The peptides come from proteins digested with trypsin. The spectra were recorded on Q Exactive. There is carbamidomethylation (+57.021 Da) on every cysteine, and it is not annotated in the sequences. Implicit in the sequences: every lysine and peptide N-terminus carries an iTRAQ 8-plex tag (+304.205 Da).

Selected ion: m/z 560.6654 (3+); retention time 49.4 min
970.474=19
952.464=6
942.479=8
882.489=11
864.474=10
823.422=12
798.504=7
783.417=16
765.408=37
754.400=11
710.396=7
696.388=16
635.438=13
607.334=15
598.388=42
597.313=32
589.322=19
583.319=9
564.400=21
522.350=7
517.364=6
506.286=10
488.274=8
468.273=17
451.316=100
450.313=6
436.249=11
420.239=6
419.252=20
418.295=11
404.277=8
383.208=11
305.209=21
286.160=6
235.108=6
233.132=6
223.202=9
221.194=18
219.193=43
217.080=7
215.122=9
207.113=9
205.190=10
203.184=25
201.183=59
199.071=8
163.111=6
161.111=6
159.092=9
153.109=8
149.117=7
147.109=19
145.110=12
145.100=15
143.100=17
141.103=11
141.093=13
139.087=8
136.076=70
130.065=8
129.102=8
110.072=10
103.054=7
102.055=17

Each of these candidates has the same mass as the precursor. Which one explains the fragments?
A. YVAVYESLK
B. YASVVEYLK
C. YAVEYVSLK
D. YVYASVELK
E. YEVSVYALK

YEVSVYALK, option E. Number of matched b and y ions: 3 for A, 3 for B, 3 for C, 3 for D and 9 for E.

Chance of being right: 0.99
Interpreted peaks: Imm-E 102.06; Imm-Y 136.08; y1 451.32; b1 468.27; y2 564.40; b2 597.31; y3 635.44; b3 696.39; b4-H2O 765.41; b4 783.42; y4 798.50; b5-H2O 864.47; b5 882.49